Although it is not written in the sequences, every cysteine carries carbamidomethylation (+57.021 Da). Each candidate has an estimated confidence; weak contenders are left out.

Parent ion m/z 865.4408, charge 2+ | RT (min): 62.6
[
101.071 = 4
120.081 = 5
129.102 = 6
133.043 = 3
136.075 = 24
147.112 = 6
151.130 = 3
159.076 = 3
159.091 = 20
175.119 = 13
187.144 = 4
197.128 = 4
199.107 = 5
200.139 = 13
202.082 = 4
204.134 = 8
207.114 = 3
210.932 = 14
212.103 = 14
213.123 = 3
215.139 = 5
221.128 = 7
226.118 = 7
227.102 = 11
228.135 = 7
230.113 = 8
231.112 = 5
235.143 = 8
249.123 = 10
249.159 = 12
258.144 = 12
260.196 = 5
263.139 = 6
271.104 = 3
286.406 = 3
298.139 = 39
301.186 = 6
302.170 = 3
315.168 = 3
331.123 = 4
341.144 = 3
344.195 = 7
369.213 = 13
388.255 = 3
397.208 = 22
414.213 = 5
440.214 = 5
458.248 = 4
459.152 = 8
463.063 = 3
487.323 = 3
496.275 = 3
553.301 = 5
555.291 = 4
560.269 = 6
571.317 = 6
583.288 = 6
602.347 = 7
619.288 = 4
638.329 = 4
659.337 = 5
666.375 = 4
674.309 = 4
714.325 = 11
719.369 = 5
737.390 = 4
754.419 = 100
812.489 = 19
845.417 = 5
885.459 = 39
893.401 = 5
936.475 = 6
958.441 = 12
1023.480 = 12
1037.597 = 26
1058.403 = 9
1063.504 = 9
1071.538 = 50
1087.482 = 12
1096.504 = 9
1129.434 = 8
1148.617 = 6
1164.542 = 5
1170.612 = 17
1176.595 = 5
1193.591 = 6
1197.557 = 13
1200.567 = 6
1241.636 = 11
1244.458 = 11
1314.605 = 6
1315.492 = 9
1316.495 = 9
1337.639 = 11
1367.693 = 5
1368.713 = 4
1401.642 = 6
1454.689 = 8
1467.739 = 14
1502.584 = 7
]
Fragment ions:
y1 +R 175.119
y7 754.419
y8 +M 885.459
y9 +W 1071.538
y10 +V 1170.612
y11 +A 1241.636
y13 +PE 1467.739
b2 +VY 263.139
b5 +PEA 560.269
b6 +V 659.337
b7 +W 845.417
y7-NH3 737.390
b8-H2O 958.441
a2 235.143
internal TGV 258.144
internal PEA 298.139
internal PEAV 397.208
internal PEAVW 583.288
internal PEAVWM 714.325
immonium Q 101.071
immonium Y 136.075
immonium W 159.091
Match: VYPEAVWMPPTGVQR, 99%
Modified residues: none
Formula: C80H120N20O21S
Theoretical neutral mass: 1728.8658 Da
Intensity explained: 44%
Residues whose order the peaks leave open: V1-Y2, P3-E4, P9-Q14

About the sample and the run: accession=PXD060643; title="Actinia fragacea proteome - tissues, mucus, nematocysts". The material is from Actinia fragacea. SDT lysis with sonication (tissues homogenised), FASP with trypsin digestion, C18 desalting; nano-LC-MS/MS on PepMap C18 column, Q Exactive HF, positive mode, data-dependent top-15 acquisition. The sample: material: nematocysts; extract: SDT buffer protein extract, trypsin digest. Digestion enzyme: trypsin. Which instrument? Q Exactive HF.